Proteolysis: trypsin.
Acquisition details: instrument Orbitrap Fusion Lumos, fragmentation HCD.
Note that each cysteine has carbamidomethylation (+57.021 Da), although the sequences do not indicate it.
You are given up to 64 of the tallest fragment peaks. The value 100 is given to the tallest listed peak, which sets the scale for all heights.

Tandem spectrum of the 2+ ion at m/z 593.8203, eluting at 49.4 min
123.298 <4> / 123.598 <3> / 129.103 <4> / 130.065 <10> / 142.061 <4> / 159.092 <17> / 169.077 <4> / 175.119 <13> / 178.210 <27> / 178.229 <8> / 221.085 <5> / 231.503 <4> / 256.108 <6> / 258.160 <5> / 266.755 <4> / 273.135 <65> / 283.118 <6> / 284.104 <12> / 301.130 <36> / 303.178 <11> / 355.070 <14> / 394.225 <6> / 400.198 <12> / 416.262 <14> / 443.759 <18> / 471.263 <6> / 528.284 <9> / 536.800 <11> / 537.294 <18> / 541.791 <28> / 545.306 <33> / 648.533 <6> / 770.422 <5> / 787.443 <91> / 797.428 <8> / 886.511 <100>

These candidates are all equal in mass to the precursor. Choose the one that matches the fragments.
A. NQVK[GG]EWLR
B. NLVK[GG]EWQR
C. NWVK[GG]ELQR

Candidate C. Matching b and y ions: 2 for A, 3 for B and 11 for C.

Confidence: 99%
Ion assignments: y1 = 175.119, y2 = 303.178, y3 = 416.262, y4 = 545.306, y5 = 787.443, y5^2 = 394.225, y6 = 886.511, y6^2 = 443.759, y7^2 = 536.800, b2 = 301.130, b3 = 400.198, y4-NH3 = 528.284, y5-NH3 = 770.422, b2-H2O = 283.118, b2-NH3 = 284.104, a2 = 273.135, imm(W) = 159.092